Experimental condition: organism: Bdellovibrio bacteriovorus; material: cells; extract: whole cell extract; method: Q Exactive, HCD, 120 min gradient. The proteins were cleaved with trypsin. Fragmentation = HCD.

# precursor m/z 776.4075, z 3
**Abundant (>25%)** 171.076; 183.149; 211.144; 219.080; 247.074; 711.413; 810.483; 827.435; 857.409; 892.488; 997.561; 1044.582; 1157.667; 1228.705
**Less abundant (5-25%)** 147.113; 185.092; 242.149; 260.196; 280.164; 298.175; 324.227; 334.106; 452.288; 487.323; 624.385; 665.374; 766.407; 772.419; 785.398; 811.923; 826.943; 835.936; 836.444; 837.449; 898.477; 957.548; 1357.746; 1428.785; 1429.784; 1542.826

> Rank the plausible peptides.
DMSPLLQNAEALSFVSHNLLK [99%]

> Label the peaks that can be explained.
y1	147.113
y2	260.196
y4	487.323
y5	624.385
y6	711.413
y7	810.483
y8	957.548
y9	1044.582
y10	1157.667
y11	1228.705
y12	1357.746
y13	1428.785
y14	1542.826
y16^2	892.488
y18^2	997.561
y18^3	665.374
b2	247.074
b3	334.106
y15-18^2	826.943
y15-17^2	827.435
a2	219.080
internal-PL-28	183.149
internal-SP	185.092
internal-PL	211.144
internal-LQ	242.149
internal-SPL-18	280.164
internal-SPL	298.175
internal-PLL	324.227
internal-PLLQ	452.288
y13+i	1429.784